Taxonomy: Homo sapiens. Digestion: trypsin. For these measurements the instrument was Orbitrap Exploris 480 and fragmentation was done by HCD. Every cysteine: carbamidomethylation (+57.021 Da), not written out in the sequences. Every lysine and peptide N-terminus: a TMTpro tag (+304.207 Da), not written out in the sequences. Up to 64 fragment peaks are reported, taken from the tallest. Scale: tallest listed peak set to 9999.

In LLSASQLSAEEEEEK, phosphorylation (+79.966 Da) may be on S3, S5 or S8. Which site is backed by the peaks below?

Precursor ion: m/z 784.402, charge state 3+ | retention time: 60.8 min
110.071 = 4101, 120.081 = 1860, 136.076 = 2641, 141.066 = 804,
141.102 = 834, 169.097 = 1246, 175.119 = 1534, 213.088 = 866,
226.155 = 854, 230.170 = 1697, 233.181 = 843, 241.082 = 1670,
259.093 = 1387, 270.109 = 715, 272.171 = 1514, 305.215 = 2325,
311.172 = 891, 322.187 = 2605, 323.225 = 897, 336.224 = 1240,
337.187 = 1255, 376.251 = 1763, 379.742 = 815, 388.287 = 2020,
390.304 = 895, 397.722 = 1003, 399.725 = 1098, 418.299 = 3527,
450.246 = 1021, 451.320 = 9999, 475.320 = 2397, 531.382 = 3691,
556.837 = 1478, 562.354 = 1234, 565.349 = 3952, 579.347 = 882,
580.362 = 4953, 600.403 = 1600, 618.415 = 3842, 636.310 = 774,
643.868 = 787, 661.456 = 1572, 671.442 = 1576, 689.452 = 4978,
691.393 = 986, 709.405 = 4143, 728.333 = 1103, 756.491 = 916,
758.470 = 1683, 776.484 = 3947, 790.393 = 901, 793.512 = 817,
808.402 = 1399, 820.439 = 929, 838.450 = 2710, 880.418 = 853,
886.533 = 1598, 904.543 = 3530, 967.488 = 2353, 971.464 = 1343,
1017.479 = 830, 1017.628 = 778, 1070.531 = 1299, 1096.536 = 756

b5 at 776.484, b6 at 904.543 and b7 at 1017.628 will fit S8 but will not fit S5. ion(s): b3 at 618.415, b4 at 689.452 and b5 at 776.484 | fits: S8 | does not fit: S3. The modified site is S8, giving LLSASQLS[+79.9663]AEEEEEK.

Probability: 99%
Peak identities:
  241.082 int EE-H2O
  259.093 int EE
  305.215 whole tag
  390.304 a1
  418.299 b1
  451.320 y1
  531.382 b2
  562.354 y2-H2O
  580.362 y2
  600.403 b3-H2O
  618.415 b3
  661.456 a4
  671.442 b4-H2O
  689.452 b4
  691.393 y3-H2O
  709.405 y3
  758.470 b5-H2O
  776.484 b5
  820.439 y4-H2O
  838.450 y4
  886.533 b6-H2O
  904.543 b6
  967.488 y5
  1017.628 b7
  1096.536 y6
Probable second peptide in the scan: ADESTYVLVAHSGSGVIEHETVNDFR/4 at m/z 784.89, with y1 175.119, y2 322.187, b5 808.402, y7 880.418, b6 971.464, y8 1017.479, b7 1070.531